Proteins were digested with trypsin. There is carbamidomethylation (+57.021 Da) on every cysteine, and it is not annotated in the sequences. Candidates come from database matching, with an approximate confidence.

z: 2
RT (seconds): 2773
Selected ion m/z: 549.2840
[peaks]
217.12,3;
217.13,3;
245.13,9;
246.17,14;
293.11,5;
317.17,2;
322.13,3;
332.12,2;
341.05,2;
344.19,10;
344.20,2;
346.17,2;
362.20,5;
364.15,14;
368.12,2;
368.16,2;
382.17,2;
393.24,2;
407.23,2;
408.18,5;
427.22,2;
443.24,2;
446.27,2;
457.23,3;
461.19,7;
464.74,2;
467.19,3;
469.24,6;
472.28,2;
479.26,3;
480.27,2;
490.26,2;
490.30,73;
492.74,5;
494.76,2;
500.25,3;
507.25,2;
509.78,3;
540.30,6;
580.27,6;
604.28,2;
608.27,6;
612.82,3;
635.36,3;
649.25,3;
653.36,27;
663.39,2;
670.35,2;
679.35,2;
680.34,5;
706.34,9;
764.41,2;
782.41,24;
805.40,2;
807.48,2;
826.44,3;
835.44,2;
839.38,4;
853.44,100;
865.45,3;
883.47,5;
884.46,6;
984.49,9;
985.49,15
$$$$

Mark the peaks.
393.24 (y3 +FVK); 490.30 (y4 +P); 653.36 (y5 +Y); 782.41 (y6 +E); 853.44 (y7 +A); 427.22 (y7^2); 984.49 (y8 +M); 492.74 (y8^2); 245.13 (b2 +LM); 608.27 (b5 +AEY); 764.41 (y6-18); 835.44 (y7-18); 217.13 (a2); 364.15 (internal AEY)

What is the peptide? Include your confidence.
LMAEYPFVK
Confidence: almost certain

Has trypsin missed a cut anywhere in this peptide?
It has none.

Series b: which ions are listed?
b2 and b5.